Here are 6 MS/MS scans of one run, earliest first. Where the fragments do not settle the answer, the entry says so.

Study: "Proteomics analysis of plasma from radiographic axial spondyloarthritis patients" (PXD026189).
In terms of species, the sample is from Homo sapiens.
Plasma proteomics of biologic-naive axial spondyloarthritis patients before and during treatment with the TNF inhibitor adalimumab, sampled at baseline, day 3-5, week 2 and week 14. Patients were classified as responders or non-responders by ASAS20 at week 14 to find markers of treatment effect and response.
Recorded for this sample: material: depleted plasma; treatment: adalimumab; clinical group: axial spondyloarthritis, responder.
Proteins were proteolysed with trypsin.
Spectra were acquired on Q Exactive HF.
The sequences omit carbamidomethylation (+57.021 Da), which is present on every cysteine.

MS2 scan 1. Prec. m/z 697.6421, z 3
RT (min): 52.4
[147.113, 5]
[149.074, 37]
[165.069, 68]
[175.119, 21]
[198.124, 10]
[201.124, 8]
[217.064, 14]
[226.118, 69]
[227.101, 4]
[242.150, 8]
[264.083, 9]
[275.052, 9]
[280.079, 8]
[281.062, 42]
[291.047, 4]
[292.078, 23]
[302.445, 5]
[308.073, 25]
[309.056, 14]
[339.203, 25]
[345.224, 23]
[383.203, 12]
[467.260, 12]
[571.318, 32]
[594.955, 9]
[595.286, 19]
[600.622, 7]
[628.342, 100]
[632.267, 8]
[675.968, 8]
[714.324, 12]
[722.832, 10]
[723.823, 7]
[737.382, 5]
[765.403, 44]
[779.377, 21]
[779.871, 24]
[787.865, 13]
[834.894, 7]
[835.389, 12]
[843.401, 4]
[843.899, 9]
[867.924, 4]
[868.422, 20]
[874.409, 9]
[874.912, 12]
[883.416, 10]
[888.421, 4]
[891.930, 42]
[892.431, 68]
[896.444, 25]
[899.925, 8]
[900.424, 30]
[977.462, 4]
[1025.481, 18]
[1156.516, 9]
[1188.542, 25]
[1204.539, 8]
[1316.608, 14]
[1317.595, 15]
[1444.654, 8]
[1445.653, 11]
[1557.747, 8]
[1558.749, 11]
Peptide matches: {"M(+15.99)CPQ(+0.98)LQQYEMHGPEGLR": "medium, 70%", "M(+15.99)CPQLQQYEMHGPEGLR as its M+1 isotope": "very low, 15%", "MCP(+15.99)Q(+0.98)LQQYEMHGPEGLR": "very low, 5%"}
Source protein: Alpha-2-macroglobulin (A2M, P01023)
Peak identities (best match): 175.12: y1 | 227.10: internal PQ(+0.98) | 242.15: internal LQ | 280.08: a2 | 308.07: b2 | 345.22: y3 | 383.20: y7^2 | 571.32: y5 | 595.29: y15^3 | 628.34: y6 | 714.32: y12-NH3^2 | 722.83: y12^2 | 765.40: y7 | 779.38: y13^2 | 834.89: y14-H2O^2 | 835.39: y14-NH3^2 | 843.90: y14^2 | 883.42: y15-H2O^2 | 892.43: y15^2 | 896.44: y8 | 1025.48: y9 | 1188.54: y10 | 1316.61: y11 | 1444.65: y12 | 1445.65: y12 M+1 | 1557.75: y13 | 1558.75: y13 M+1

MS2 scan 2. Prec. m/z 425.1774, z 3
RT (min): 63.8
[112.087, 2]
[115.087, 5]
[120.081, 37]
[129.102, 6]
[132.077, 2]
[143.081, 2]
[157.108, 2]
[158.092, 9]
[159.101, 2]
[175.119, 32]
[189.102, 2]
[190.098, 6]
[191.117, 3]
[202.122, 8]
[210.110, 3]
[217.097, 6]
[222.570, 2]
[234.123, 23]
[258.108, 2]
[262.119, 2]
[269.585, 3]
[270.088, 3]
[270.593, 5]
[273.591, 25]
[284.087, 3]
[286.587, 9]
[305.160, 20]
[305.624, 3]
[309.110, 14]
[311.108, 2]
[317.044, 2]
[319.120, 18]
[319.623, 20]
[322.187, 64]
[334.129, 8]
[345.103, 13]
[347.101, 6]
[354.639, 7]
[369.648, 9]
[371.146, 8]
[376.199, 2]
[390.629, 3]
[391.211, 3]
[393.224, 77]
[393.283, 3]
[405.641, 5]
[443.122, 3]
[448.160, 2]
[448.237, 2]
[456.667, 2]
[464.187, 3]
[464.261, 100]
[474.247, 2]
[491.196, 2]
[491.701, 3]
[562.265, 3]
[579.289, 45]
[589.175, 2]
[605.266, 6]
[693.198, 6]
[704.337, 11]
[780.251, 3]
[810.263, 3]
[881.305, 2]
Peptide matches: {"NFPSPVDAAFR and an iron(III) ion in place of three protons (+52.911 Da), position not fixed by the fragments": "fairly high, 90%"}
Source protein: Hemopexin (HPX, P02790)
Peak identities: 112.09: immonium R-NH3 | 115.09: internal AA-CO | 120.08: immonium F | 143.08: internal AA | 157.11: y1-H2O | 158.09: y1-NH3 | 175.12: y1 | 234.12: a2 | 262.12: b2 | 305.16: y2-NH3 | 322.19: y2 | 376.20: y3-NH3 | 393.22: y3 | 464.26: y4 | 810.26: b7 | 881.31: b8

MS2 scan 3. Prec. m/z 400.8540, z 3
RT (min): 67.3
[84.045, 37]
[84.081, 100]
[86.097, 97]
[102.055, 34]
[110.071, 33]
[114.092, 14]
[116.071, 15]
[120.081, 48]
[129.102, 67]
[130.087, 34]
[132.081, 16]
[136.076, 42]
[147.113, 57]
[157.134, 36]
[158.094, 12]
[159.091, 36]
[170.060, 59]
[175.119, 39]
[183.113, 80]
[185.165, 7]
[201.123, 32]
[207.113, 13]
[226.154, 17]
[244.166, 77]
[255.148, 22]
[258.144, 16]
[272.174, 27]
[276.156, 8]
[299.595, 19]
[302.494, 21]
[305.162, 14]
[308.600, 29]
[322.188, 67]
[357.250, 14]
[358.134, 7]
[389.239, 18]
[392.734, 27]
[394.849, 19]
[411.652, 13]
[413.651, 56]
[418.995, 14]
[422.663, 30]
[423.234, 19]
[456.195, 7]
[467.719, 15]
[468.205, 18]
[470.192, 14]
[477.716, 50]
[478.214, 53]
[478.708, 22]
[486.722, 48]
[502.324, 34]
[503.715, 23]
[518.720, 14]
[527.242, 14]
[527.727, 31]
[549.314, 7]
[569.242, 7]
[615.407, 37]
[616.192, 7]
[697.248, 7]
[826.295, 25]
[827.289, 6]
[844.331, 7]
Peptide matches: {"EVSFDVELPK plus a calcium ion in place of two protons (+37.947 Da), site not determined": "fairly high, 90%"}
Source protein: Inter-alpha-trypsin inhibitor heavy chain H3 (ITIH3, Q06033)
Peak identities: 84.05: immonium E-H2O | 84.08: immonium K-NH3 | 86.10: immonium L/I | 102.06: a1 | 120.08: immonium F | 129.10: y1-H2O | 130.09: y1-NH3 | 147.11: y1 | 201.12: a2 | 226.15: y2-H2O | 244.17: y2 | 357.25: y3 | 394.85: prec-H2O^3 | 477.72: y8-H2O^2 | 478.21: y8-H2O^2 M+1 | 486.72: y8^2 | 616.19: b5 | 697.25: b6-H2O | 826.30: b7-H2O

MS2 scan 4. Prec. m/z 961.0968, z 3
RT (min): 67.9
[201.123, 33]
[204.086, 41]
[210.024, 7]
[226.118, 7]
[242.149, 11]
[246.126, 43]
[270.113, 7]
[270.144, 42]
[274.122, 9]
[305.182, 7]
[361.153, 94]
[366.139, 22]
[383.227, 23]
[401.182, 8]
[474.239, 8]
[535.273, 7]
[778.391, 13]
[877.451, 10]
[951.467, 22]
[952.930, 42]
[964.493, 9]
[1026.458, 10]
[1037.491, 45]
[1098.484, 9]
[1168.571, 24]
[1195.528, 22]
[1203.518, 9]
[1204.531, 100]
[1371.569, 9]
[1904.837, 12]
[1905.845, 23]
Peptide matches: {"TVCLPDGSFPSGSECHISGW(+15.99)GVTETGK": "very low, 35%"}
Peak identities: 201.12: b2 | 246.13: internal CL-CO | 274.12: internal CL | 305.18: y3 | 361.15: b3 | 474.24: b4 | 535.27: y5 | 952.93: y18^2 | 1026.46: y19^2 | 1037.49: y10 | 1098.48: y21^2 | 1195.53: y23-H2O^2 | 1204.53: y23^2 | 1904.84: y18 | 1905.85: y18 M+1

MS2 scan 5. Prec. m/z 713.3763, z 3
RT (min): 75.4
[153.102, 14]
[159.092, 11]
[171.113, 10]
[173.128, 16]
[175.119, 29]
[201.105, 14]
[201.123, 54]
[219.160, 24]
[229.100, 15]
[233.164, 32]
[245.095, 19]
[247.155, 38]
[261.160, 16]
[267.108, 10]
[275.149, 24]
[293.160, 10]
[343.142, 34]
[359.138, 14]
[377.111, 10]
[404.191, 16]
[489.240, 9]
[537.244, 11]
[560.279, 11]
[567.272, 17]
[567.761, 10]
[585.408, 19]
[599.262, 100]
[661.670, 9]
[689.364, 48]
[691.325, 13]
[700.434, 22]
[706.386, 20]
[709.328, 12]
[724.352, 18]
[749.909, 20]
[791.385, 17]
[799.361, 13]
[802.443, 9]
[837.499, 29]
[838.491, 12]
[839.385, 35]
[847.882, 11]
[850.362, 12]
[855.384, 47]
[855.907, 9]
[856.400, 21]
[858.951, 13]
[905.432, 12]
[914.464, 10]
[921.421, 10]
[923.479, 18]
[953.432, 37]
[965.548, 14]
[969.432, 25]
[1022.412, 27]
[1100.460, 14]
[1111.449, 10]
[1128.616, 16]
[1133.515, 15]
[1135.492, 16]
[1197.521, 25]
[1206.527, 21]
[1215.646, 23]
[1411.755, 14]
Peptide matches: {"(+42.01)-LHEAFSPVSYQHDLALLR": "medium, 80%"}
Peak identities: 175.12: y1 | 275.15: b2-H2O | 293.16: b2 | 404.19: b3-H2O | 585.41: y5 | 661.67: y17^3 | 700.43: y6 | 706.39: y12^2 | 709.33: b6-H2O | 749.91: y13^2 | 837.50: y7 | 858.95: y15^2 | 914.46: y16-H2O^2 | 965.55: y8 | 1128.62: y9 | 1215.65: y10 | 1411.76: y12

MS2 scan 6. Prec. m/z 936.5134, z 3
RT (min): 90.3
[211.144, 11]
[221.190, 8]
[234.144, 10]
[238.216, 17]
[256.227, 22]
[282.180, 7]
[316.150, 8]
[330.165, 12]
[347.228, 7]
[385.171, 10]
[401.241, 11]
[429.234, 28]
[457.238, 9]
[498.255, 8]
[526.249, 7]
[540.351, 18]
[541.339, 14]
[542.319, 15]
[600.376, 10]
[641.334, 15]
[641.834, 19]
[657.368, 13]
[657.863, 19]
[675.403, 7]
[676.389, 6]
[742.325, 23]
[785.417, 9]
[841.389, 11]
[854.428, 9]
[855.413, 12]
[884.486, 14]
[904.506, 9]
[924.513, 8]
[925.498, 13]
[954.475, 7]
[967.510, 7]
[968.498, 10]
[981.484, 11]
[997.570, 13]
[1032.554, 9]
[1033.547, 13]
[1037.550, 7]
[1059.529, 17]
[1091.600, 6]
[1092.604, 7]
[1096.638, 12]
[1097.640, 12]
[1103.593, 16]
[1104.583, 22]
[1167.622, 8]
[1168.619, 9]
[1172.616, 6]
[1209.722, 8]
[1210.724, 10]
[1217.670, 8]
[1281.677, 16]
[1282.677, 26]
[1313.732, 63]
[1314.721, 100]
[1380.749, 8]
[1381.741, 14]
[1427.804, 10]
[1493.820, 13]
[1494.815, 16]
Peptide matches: {"LAQKVPTADLEDVLPLAEDITN(+0.98)ILSK": "medium, 80%"}
Peak identities: 234.14: y2 | 282.18: internal PLA | 330.17: internal DIT | 347.23: y3 | 385.17: internal PTAD | 429.23: internal N(+0.98)ILS | 498.26: internal PTADL | 526.25: internal PLAED | 540.35: b5 | 641.33: b12^2 | 641.83: b12^2 M+1 | 657.86: y12^2 | 676.39: y6 | 904.51: y8 | 924.51: b9 | 1033.55: y9 | 1104.58: y10 | 1217.67: y11 | 1281.68: b12 | 1314.72: y12 | 1380.75: b13 | 1427.80: y13 | 1493.82: b14 | 1494.82: b14 M+1